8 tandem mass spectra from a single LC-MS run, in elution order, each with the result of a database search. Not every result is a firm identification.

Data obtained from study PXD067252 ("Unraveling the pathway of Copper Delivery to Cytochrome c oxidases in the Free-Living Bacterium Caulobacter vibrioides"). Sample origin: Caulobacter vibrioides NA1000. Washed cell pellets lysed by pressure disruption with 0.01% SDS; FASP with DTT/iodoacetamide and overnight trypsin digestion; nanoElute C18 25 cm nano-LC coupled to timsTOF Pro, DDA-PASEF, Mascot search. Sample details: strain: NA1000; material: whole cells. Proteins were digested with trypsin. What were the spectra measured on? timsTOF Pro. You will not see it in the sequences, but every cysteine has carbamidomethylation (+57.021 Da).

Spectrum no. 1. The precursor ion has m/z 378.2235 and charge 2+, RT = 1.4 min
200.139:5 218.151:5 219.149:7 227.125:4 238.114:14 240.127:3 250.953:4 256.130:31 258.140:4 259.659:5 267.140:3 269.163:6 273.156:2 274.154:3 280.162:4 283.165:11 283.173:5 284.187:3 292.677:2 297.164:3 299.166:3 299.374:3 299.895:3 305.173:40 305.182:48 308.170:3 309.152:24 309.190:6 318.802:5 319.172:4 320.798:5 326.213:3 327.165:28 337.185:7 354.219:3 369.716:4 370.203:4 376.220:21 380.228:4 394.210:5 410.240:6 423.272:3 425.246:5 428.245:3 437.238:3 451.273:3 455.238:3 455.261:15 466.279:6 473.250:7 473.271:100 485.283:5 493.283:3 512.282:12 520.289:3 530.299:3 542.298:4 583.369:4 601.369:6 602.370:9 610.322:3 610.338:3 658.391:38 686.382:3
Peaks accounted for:
ion	m/z
y2-H2O	200.139
y2	218.151
internal PAS	256.130
b3	283.173
y6-NH3²⁺	292.677
b7²⁺	305.173
y3	305.182
internal PASA	327.165
precursor-NH3²⁺	369.716
y4	376.220
b4	380.228
a5	423.272
b5	451.273
y5-H2O	455.261
y5	473.271
b6-H2O	520.289
y6	601.369
y7	658.391
Match: PGKPASAK
Confidence: 0.99
Intensity explained: 61% | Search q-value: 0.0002

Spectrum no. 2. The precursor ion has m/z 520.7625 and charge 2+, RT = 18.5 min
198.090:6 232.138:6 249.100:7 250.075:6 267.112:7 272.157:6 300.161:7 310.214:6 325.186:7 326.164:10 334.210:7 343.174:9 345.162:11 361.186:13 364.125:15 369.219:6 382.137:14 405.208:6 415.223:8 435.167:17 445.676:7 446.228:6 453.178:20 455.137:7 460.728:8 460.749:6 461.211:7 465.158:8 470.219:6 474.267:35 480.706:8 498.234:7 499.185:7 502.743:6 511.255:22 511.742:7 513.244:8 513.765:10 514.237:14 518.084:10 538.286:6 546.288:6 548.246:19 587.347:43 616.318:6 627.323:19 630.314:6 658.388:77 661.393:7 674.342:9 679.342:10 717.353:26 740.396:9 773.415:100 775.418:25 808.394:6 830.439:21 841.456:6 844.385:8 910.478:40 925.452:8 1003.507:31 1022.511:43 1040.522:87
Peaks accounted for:
ion	m/z
y2	232.138
b2-H2O	249.100
b2	267.112
y3-H2O	343.174
y3	361.186
b3-H2O	364.125
b3	382.137
b4-H2O	435.167
b4	453.178
y4	474.267
precursor-H2O²⁺	511.255
precursor-NH3²⁺	511.742
b5-H2O	548.246
y5	587.347
y6	658.388
b6	679.342
y7	773.415
b7	808.394
y8	910.478
Match: EHDALIEGR via the M+1 peak
Confidence: 0.99
Intensity explained: 47% | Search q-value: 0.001

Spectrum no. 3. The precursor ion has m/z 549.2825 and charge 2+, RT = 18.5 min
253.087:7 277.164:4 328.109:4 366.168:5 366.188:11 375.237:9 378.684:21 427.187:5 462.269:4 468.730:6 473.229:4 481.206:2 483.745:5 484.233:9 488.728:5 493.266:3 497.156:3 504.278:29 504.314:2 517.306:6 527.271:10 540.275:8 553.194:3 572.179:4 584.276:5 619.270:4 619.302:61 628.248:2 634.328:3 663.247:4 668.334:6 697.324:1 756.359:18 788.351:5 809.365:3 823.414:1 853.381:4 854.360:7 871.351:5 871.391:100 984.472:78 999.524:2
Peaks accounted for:
ion	m/z
y3	375.237
y6²⁺	378.684
y7-H2O²⁺	427.187
internal LDHD	481.206
y8-NH3²⁺	484.233
y4	504.278
precursor-H2O²⁺	540.275
y5	619.302
y6	756.359
y7-H2O	853.381
y7-NH3	854.360
y7	871.391
y8	984.472
Match: LLDHDETVR
Confidence: 0.99
Intensity explained: 74% | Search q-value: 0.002

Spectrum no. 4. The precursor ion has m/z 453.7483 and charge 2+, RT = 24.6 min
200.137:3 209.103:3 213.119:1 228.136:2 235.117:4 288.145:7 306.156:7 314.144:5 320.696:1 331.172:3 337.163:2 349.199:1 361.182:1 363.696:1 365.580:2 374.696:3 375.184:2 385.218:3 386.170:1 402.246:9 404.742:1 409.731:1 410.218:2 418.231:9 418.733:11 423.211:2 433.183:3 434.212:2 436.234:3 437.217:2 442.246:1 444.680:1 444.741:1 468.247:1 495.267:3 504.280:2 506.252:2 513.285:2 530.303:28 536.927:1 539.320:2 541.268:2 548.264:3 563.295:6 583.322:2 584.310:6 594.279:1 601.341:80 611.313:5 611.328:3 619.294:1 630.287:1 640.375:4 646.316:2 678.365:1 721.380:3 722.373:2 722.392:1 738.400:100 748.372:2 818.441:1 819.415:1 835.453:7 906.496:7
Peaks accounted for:
ion	m/z
internal HA	209.103
internal NL	228.136
internal PH	235.117
b3-H2O	288.145
b3	306.156
internal AQN	314.144
internal HAQ	337.163
y3-NH3	385.218
y3	402.246
y7²⁺	418.231
internal PHAQ	434.212
precursor-H2O²⁺	444.741
y4	530.303
y5-NH3	584.310
y5	601.341
b6	619.294
y6-NH3	721.380
y6	738.400
y7	835.453
precursor	906.496
Match: APHAQNLR
Confidence: 0.99
Intensity explained: 74% | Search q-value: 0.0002

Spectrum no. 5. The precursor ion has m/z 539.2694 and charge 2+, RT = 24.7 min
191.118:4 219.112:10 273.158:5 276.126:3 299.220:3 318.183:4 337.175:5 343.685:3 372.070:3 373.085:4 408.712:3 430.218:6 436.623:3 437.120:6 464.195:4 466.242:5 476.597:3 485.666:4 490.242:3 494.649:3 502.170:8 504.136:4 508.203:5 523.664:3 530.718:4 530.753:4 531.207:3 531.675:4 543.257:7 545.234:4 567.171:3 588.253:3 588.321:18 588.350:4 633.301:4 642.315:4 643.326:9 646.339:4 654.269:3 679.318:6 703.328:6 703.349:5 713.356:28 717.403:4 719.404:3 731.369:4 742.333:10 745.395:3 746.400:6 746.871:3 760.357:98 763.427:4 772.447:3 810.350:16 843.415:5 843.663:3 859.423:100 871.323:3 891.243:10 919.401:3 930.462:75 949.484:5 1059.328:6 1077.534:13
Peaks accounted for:
ion	m/z
a2	191.118
b2	219.112
b3	318.183
y8²⁺	430.218
b9²⁺	466.242
precursor-NH3²⁺	530.753
y5	588.321
b6	646.339
y6	703.328
a7	717.403
b7	745.395
y7	760.357
b8-NH3	843.415
y8	859.423
y9	930.462
precursor	1077.534
Match: FAVGDRVDAQ
Confidence: 0.99
Intensity explained: 59% | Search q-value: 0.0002

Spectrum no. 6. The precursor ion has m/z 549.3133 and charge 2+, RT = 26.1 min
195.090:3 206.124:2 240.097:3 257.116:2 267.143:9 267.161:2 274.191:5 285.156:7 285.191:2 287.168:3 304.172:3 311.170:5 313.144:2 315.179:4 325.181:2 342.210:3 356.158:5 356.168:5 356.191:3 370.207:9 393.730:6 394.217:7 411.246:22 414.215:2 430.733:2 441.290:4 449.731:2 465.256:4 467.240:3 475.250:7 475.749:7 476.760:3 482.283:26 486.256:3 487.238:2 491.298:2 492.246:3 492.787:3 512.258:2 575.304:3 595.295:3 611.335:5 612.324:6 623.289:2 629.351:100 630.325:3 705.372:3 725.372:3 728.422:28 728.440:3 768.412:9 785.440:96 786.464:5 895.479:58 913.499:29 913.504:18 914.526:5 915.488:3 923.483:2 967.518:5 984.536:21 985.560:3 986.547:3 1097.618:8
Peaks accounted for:
ion	m/z
internal QGV	285.156
a3	285.191
y5²⁺	315.179
a4	342.210
internal FAH	356.168
internal AQGV	356.191
b4	370.207
y3-NH3	394.217
y3	411.246
y4-NH3	465.256
y4	482.283
y5-NH3	612.324
y5	629.351
y6	728.422
y7-NH3	768.412
y7	785.440
y8	913.499
y9-NH3	967.518
y9	984.536
precursor	1097.618
Match: LAQGVFAHVR
Confidence: 0.99
Intensity explained: 64% | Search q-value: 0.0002

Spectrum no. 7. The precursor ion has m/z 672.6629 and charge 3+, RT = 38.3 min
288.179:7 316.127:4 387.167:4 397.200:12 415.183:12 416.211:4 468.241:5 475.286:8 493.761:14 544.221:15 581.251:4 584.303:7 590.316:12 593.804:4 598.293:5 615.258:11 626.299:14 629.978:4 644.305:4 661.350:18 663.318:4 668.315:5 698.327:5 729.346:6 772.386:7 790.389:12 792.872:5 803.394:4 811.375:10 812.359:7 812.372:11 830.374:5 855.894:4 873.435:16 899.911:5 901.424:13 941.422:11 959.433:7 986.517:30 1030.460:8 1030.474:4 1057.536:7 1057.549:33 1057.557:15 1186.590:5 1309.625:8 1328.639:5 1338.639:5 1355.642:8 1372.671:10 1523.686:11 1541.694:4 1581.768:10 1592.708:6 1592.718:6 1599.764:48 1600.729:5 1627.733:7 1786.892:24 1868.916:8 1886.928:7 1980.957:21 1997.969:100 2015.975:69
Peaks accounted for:
ion	m/z
internal WEA	387.167
b4	416.211
y5	475.286
y10²⁺	493.761
internal PMWE	544.221
y6	590.316
y12²⁺	593.804
internal PMWEA	615.258
b6-H2O	626.299
b6	644.305
y7	661.350
y8-H2O	772.386
y8	790.389
b7-H2O	812.372
b7	830.374
b16-NH3²⁺	855.894
y9	873.435
b17²⁺	899.911
b8-H2O	941.422
b8	959.433
y10	986.517
b9	1030.460
y11	1057.549
y12	1186.590
b12	1355.642
y13	1372.671
b14-H2O	1523.686
b14	1541.694
y18-H2O	1868.916
y18	1886.928
precursor	2015.975
Match: ETGKPMWEALT[-18.0106]EADSVAAK
Confidence: 0.90
Intensity explained: 49%

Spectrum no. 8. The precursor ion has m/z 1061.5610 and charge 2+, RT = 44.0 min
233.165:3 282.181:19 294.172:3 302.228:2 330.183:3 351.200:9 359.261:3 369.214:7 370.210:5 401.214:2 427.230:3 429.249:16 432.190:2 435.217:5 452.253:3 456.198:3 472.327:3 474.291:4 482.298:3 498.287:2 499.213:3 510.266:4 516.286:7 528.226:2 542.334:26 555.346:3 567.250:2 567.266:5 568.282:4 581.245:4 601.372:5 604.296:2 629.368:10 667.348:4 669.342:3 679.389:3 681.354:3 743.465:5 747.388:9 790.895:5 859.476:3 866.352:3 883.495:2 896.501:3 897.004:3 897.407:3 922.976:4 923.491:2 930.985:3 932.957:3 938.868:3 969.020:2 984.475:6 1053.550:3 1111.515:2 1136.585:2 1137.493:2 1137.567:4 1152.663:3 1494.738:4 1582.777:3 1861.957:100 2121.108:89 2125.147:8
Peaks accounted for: nothing assigned
Match: none found